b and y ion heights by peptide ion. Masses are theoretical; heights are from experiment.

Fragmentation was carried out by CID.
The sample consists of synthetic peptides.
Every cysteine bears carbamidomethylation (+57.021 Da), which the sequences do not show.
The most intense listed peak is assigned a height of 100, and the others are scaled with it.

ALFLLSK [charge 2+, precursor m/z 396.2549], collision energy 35
[
147.113, 1 "y1"
185.128, 25 "b2"
234.145, 4 "y2"
304.194, 3 "y5(2+)"
332.197, 4 "b3"
347.229, 4 "y3"
360.736, 1 "y6(2+)"
445.281, 3 "b4"
460.313, 8 "y4"
558.365, 3 "b5"
607.381, 100 "y5"
645.397, 1 "b6"
720.465, 1 "y6"
]

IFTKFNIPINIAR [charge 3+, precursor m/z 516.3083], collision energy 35
[
175.119, 4 "y1"
180.124, 1 "y3(2+)"
237.145, 1 "y4(2+)"
246.156, 3 "y2"
261.160, 12 "b2"
319.189, 1 "b5(2+)"
342.214, 100 "y6(2+)"
359.240, 6 "y3"
362.207, 3 "b3"
376.211, 3 "b6(2+)"
398.756, 7 "y7(2+)"
432.753, 25 "b7(2+)"
455.777, 1 "y8(2+)"
473.283, 44 "y4"
481.279, 11 "b8(2+)"
490.302, 2 "b4"
529.311, 4 "y9(2+)"
537.821, 5 "b9(2+)"
586.367, 16 "y5"
593.359, 3 "y10(2+)"
594.842, 3 "b10(2+)"
637.371, 2 "b5"
643.883, 67 "y11(2+)"
651.384, 4 "b11(2+)"
683.420, 100 "y6"
717.417, 27 "y12(2+)"
751.414, 19 "b6"
796.504, 1 "y7"
864.498, 42 "b7"
910.547, 1 "y8"
961.551, 1 "b8"
1057.615, 1 "y9"
1074.635, 1 "b9"
1188.678, 1 "b10"
]

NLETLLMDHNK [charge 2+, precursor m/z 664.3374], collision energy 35
[
228.134, 27 "b2"
261.156, 19 "y2"
357.177, 28 "b3"
379.187, 3 "y6(2+)"
398.215, 25 "y3"
458.225, 17 "b4"
486.253, 6 "y8(2+)"
513.242, 49 "y4"
534.263, 3 "b9(2+)"
550.774, 51 "y9(2+)"
571.309, 21 "b5"
591.285, 3 "b10(2+)"
607.316, 44 "y10(2+)"
644.282, 93 "y5"
684.393, 16 "b6"
757.366, 98 "y6"
815.433, 13 "b7"
870.450, 46 "y7"
930.460, 8 "b8"
971.498, 100 "y8"
1067.519, 24 "b9"
1100.541, 72 "y9"
1181.562, 11 "b10"
1213.625, 1 "y10"
]

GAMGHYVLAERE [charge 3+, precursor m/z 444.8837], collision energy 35
[
129.066, 2 "b2"
148.060, 1 "y1"
152.584, 1 "y2(2+)"
217.106, 1 "y3(2+)"
227.597, 1 "b5(2+)"
252.624, 9 "y4(2+)"
260.106, 2 "b3"
304.162, 2 "y2"
309.129, 17 "b6(2+)"
309.166, 17 "y5(2+)"
317.128, 1 "b4"
358.663, 18 "b7(2+)"
358.701, 18 "y6(2+)"
415.205, 31 "b8(2+)"
433.204, 18 "y3"
450.723, 2 "b9(2+)"
454.187, 1 "b5"
504.241, 43 "y4"
508.762, 1 "y8(2+)"
515.245, 2 "b10(2+)"
537.272, 18 "y9(2+)"
593.295, 6 "b11(2+)"
602.793, 100 "y10(2+)"
617.250, 23 "b6"
617.325, 23 "y5"
638.311, 1 "y11(2+)"
716.318, 14 "b7"
716.394, 14 "y6"
829.403, 4 "b8"
879.457, 1 "y7"
900.440, 1 "b9"
1016.516, 1 "y8"
1073.537, 1 "y9"
]

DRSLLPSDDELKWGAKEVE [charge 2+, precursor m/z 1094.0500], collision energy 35
[
359.167, 1 "b3"
376.171, 1 "y3"
472.251, 5 "b4"
500.241, 1 "b9(2+)"
504.266, 6 "y4"
530.295, 1 "y9(2+)"
575.304, 3 "y5"
585.336, 23 "b5"
621.304, 1 "b11(2+)"
632.325, 9 "y6"
652.330, 1 "y11(2+)"
682.388, 2 "b6"
685.352, 1 "b12(2+)"
753.360, 1 "y13(2+)"
769.420, 9 "b7"
778.391, 3 "b13(2+)"
818.404, 18 "y7"
842.420, 4 "b15(2+)"
858.428, 1 "y15(2+)"
884.447, 55 "b8"
906.468, 26 "b16(2+)"
946.499, 14 "y8"
958.486, 1 "y17(2+)"
970.989, 24 "b17(2+)"
999.474, 40 "b9"
1020.523, 78 "b18(2+)"
1036.537, 100 "y18(2+)"
1059.583, 10 "y9"
1128.517, 11 "b10"
1188.626, 19 "y10"
1241.601, 16 "b11"
1303.653, 32 "y11"
1369.696, 31 "b12"
1418.680, 2 "y12"
1505.712, 1 "y13"
1555.775, 7 "b13"
1602.765, 17 "y14"
1612.797, 3 "b14"
1683.834, 6 "b15"
1715.849, 3 "y15"
1811.929, 1 "b16"
1828.933, 1 "y16"
1915.965, 2 "y17"
]

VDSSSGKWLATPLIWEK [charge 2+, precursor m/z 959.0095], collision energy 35
[
276.155, 1 "y2"
302.135, 3 "b3"
389.167, 1 "b4"
424.201, 1 "b8(2+)"
462.235, 27 "y3"
476.199, 3 "b5"
516.261, 1 "b10(2+)"
533.220, 3 "b6"
535.816, 1 "y9(2+)"
575.319, 7 "y4"
615.312, 4 "b12(2+)"
661.315, 14 "b7"
671.854, 7 "b13(2+)"
688.403, 4 "y5"
692.903, 4 "y11(2+)"
721.414, 5 "y12(2+)"
728.396, 2 "b14(2+)"
785.456, 59 "y6"
808.446, 7 "y14(2+)"
821.435, 9 "b15(2+)"
847.394, 20 "b8"
851.962, 100 "y15(2+)"
885.957, 4 "b16(2+)"
886.503, 46 "y7"
909.475, 14 "y16(2+)"
960.479, 1 "b9"
1031.516, 17 "b10"
1070.625, 45 "y9"
1132.563, 32 "b11"
1256.704, 54 "y10"
1342.700, 10 "b13"
1384.799, 7 "y11"
1441.820, 8 "y12"
1455.784, 22 "b14"
1528.852, 2 "y13"
1615.884, 1 "y14"
1641.864, 5 "b15"
1770.906, 6 "b16"
]

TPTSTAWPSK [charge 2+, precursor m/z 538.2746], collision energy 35
[
199.108, 25 "b2"
234.145, 6 "y2"
300.155, 5 "b3"
331.198, 81 "y3"
345.184, 2 "y6(2+)"
387.187, 6 "b4"
388.701, 2 "y7(2+)"
439.224, 23 "y8(2+)"
487.751, 100 "y9(2+)"
488.235, 100 "b5"
517.277, 37 "y4"
559.272, 10 "b6"
588.314, 27 "y5"
689.362, 38 "y6"
745.352, 22 "b7"
776.394, 43 "y7"
842.404, 3 "b8"
877.441, 70 "y8"
929.436, 7 "b9"
974.494, 3 "y9"
]

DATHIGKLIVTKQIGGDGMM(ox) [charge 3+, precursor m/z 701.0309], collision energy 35
[
213.093, 1 "b4(2+)"
288.119, 1 "b3"
297.094, 2 "y2"
298.145, 1 "b6(2+)"
354.115, 4 "y3"
362.193, 1 "b7(2+)"
425.178, 3 "b4"
469.142, 2 "y4"
475.277, 6 "b9(2+)"
524.811, 7 "b10(2+)"
526.164, 9 "y5"
527.239, 2 "y10(2+)"
538.262, 8 "b5"
575.335, 5 "b11(2+)"
576.773, 2 "y11(2+)"
583.185, 24 "y6"
595.283, 2 "b6"
633.315, 3 "y12(2+)"
639.382, 7 "b12(2+)"
689.857, 10 "y13(2+)"
703.412, 1 "b13(2+)"
723.378, 2 "b7"
753.905, 1 "y14(2+)"
759.954, 68 "b14(2+)"
782.415, 7 "y15(2+)"
788.464, 30 "b15(2+)"
816.975, 8 "b16(2+)"
824.328, 3 "y8"
836.462, 3 "b8"
838.957, 4 "y16(2+)"
874.489, 32 "b17(2+)"
902.999, 14 "b18(2+)"
907.487, 2 "y17(2+)"
949.547, 6 "b9"
952.423, 4 "y9"
958.011, 1 "y18(2+)"
968.520, 100 "b19(2+)"
993.529, 1 "y19(2+)"
1048.615, 7 "b10"
1053.470, 8 "y10"
1149.663, 2 "b11"
1152.539, 4 "y11"
1265.623, 1 "y12"
1277.758, 1 "b12"
1378.707, 1 "y13"
1405.816, 1 "b13"
]